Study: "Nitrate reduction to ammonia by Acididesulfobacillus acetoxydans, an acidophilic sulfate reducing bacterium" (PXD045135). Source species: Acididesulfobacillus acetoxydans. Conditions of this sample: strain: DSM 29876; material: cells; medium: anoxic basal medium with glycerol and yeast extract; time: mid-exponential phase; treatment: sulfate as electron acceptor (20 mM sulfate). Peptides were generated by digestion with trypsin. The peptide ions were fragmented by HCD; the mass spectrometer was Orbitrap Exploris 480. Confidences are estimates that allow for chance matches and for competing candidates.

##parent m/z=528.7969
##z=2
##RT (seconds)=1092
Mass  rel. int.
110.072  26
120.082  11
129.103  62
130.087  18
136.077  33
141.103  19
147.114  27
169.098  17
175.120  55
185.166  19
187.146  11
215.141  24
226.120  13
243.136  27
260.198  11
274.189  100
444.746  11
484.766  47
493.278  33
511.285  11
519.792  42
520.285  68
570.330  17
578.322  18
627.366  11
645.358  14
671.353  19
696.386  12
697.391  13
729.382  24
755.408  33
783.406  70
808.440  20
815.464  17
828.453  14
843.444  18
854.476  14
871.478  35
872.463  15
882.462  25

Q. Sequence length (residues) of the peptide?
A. It contains 9 residues.

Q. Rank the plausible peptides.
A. APSIEREVR
Chance of being right: 95%

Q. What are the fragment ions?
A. 274.189 y2+, 783.406 b7+, 520.285 p-NH3++, 175.120 y1+, 484.766 y8-NH3++, 519.792 p-H2O++, 493.278 y8++, 755.408 a7+, 243.136 int. IE, 215.141 int. IE-CO, 671.353 y5-NH3+, 141.103 a2+, 169.098 b2+

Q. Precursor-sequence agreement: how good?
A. The deviation from the calculated m/z of 528.7935 is +6.5 ppm.

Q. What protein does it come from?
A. Protein tex (DEACI_0626, A0A8S0WX42), residues 298 to 306.

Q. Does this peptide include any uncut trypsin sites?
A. After R6; 1 in total.